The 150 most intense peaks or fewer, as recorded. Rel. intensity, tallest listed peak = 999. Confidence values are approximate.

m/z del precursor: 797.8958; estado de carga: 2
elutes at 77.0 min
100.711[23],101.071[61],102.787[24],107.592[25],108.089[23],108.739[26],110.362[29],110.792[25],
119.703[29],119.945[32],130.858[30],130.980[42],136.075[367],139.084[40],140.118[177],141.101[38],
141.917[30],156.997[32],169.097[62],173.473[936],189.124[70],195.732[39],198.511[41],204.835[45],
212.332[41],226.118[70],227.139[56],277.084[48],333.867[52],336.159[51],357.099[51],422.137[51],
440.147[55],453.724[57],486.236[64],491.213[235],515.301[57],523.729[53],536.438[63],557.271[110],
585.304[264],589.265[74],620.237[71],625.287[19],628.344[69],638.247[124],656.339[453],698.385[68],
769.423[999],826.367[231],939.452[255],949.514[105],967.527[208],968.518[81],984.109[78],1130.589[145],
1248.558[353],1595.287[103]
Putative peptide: APPQYVLPTYEM(ox)AV - 99%
Modifications: oxidation on M12 | Calculated mass: 1593.7749 Da | Error: +1.4 ppm | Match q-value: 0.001 | Order not shown by the fragments: A1-P2, P3-Y5, P8-T9, A13-V14
What each peak is: 101.071 (immonium Q), 136.075 (immonium Y), 141.101 (a_2+), 169.097 (b_2+), 189.124 (y_2+), 226.118 (int. PQ), 277.084 (int. EM(ox)), 336.159 (y_3+), 422.137 (int. YEM(ox)-H2O), 440.147 (int. YEM(ox)), 486.236 (int. PPQY), 491.213 (int. PTYE), 557.271 (b_5+), 585.304 (int. PPQYV), 628.344 (a_6+), 638.247 (int. PTYEM(ox)), 656.339 (b_6+), 698.385 (int. PPQYVL), 769.423 (b_7+), 826.367 (y_7+), 939.452 (y_8+), 949.514 (b_9-H2O+), 967.527 (b_9+), 1130.589 (b_10+)

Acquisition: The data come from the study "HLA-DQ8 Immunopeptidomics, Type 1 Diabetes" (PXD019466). The sample was taken from Homo sapiens. Sample details: material: B lymphoblastoid cells (EBV-transformed), HLA-DQ8 immunopurified peptides; extract: anti-HLA-DQ immunoaffinity, acid elution. Sample preparation did not include digestion with a protease. Spectra from Orbitrap Fusion.